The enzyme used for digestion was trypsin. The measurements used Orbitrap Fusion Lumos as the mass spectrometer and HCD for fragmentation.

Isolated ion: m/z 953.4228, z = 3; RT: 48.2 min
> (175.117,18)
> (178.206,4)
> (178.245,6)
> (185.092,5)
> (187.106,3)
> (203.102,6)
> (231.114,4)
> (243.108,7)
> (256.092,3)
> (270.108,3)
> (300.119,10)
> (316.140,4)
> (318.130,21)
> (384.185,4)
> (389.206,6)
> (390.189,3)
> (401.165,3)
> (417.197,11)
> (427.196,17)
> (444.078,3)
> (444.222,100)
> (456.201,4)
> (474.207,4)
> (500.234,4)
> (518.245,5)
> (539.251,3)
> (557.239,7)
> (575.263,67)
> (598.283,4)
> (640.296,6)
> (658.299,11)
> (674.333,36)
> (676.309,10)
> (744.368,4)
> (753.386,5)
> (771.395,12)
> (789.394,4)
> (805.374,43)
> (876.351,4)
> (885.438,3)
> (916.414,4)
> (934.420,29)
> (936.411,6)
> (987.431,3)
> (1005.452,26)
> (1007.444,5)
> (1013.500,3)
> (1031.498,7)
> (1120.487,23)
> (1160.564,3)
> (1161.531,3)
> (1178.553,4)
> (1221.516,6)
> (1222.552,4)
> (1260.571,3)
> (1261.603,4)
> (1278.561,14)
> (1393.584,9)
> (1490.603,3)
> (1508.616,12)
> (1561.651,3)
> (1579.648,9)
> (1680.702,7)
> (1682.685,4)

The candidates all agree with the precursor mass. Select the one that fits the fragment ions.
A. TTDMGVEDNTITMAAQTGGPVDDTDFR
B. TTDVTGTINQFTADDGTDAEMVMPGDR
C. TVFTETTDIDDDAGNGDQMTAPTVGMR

The peptide is TTDVTGTINQFTADDGTDAEMVMPGDR (B). Matches (b and y ions) = 5 for A, 22 for B and 1 for C.

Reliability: firm
Fragment assignments: 175.117 (y(1)); 185.092 (b(2)-H2O); 203.102 (b(2)); 243.108 (NQ internal); 270.108 (PGD internal); 300.119 (b(3)-H2O); 318.130 (b(3)); 389.206 (a(4)); 417.197 (b(4)); 427.196 (y(4)-NH3); 444.222 (y(4)); 500.234 (b(5)-H2O); 518.245 (b(5)); 575.263 (b(6)); 658.299 (b(7)-H2O); 674.333 (y(6)); 676.309 (b(7)); 771.395 (b(8)-H2O); 789.394 (b(8)); 805.374 (y(7)); 885.438 (b(9)-H2O); 916.414 (y(8)-H2O); 934.420 (y(8)); 987.431 (y(9)-H2O); 1005.452 (y(9)); 1013.500 (b(10)-H2O); 1031.498 (b(10)); 1120.487 (y(10)); 1160.564 (b(11)-H2O); 1161.531 (b(11)-NH3); 1178.553 (b(11)); 1221.516 (y(11)); 1261.603 (b(12)-H2O); 1278.561 (y(12)); 1393.584 (y(13)); 1490.603 (y(14)-H2O); 1508.616 (y(14)); 1561.651 (y(15)-H2O); 1579.648 (y(15)); 1680.702 (y(16))